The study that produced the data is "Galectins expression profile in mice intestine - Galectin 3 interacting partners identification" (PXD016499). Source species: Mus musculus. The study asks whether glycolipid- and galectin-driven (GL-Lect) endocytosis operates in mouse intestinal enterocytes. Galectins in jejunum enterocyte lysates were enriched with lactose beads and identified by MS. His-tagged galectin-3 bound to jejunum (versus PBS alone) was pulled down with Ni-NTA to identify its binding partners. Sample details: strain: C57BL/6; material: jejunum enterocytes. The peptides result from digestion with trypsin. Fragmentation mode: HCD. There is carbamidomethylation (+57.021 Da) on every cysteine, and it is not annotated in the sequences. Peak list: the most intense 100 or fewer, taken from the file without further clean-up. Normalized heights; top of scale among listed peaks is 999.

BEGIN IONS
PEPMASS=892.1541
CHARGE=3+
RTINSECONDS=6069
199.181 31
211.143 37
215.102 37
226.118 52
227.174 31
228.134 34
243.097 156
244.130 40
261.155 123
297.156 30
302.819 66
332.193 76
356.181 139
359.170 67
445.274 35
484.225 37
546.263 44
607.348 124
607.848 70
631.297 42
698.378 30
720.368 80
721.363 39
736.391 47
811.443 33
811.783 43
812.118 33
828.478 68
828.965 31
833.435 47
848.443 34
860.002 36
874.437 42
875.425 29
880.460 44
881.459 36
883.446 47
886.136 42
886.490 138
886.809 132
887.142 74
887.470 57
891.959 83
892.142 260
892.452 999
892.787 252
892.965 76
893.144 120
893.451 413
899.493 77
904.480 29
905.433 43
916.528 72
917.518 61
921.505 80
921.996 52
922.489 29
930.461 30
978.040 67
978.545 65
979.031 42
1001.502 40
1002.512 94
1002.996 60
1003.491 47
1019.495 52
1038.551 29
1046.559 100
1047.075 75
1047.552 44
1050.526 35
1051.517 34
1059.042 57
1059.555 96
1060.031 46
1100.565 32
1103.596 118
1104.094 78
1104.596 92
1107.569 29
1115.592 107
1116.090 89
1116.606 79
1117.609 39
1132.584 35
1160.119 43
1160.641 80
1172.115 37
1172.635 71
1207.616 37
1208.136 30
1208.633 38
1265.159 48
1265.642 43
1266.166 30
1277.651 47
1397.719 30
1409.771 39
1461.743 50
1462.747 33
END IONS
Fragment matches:
261.155 → y2
332.193 → y3
445.274 → y4
607.348 → y10(2+)
828.478 → y14(2+)
921.505 → y16(2+)
978.040 → y17(2+)
1046.559 → y18(2+)
1103.596 → y19(2+)
1160.119 → y20(2+)
243.097 → b2
356.181 → b3
720.368 → b6
833.435 → b7
904.480 → b8
1019.495 → b9
1132.584 → b10
1461.743 → b13
1002.512 → b17(2+)
1059.042 → b18(2+)
1115.592 → b19(2+)
1172.115 → b20(2+)
244.130 → y2-17
1001.502 → b9-18
1050.526 → b18-17(2+)
215.102 → a2
1104.596 → a10
886.136 → precursor-18(3+)
886.490 → precursor-17(3+)
199.181 → internal-II-28
227.174 → internal-II
228.134 → internal-IN
607.848 → y10(2+)+i
978.545 → y17(2+)+i
1104.094 → y19(2+)+i
1116.090 → b19(2+)+i
1462.747 → b13+i
Possible sequences:
* (+42.01)-AEIINHLADLLTDQREEILLANK - favoured
Observed mass: 2673.440 Da